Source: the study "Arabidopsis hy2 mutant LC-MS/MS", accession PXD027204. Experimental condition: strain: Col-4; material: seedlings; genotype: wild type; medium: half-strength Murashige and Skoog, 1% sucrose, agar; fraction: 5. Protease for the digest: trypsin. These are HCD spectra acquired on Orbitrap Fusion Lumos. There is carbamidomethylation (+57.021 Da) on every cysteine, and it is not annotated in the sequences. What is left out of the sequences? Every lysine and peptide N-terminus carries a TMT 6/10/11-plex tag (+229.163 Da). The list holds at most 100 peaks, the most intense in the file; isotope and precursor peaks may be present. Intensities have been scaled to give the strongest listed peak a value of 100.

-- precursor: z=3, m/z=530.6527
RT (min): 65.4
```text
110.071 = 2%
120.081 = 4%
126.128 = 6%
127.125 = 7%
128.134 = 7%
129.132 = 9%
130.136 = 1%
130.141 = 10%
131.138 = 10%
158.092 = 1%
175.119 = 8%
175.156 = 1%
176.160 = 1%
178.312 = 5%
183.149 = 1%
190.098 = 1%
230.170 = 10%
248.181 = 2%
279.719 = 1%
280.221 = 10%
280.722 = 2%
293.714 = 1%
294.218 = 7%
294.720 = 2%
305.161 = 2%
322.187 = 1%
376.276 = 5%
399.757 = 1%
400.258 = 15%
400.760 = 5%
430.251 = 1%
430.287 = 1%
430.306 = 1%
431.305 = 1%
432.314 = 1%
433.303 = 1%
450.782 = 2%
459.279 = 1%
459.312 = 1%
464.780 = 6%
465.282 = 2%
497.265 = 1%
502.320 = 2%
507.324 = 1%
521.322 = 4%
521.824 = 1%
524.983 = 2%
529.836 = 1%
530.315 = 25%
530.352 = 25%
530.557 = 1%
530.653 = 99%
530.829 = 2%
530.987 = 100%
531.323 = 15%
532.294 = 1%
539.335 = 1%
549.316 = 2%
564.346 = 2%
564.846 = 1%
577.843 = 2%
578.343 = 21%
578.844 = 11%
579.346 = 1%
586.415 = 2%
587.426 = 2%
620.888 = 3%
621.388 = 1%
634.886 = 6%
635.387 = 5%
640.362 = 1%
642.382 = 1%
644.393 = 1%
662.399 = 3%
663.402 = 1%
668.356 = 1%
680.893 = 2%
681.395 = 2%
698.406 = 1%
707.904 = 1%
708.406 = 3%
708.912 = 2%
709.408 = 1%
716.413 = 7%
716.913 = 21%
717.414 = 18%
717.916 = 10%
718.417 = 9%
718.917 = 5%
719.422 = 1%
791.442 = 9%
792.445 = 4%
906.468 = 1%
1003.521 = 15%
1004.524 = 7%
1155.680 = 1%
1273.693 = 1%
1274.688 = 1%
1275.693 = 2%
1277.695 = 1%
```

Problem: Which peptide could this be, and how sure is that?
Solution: KPDEINIFR 0.99

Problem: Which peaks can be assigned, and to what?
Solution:
  530.987 precursor+++ M+1
  530.653 precursor+++
  578.343 b6++
  400.258 b3++
  531.323 precursor+++ M+2
  1003.521 y8+
  578.844 b6++ M+1
  230.170 intact tag
  131.138 reporter
  130.141 reporter
  129.132 reporter
  791.442 y6+
  175.119 y1+
  294.218 b1++
  128.134 reporter
  1004.524 y8+ M+1
  127.125 reporter
  464.780 b4++
  634.886 b7++
  126.128 reporter
  400.760 b3++ M+1
  635.387 b7++ M+1
  521.322 b5++
  120.081 imm(F)
  792.445 y6+ M+1
  662.399 y5+
  294.720 b1++ M+1
  524.983 precursor-NH3+++
  587.426 b1+
  549.316 y4+
  465.282 b4++ M+1
  305.161 y2-NH3+
  521.824 b5++ M+1
  158.092 y1-NH3+
  906.468 y7+
  579.346 b6++ M+2
  1155.680 b6+
  322.187 y2+
  663.402 y5+ M+1
  130.136 reporter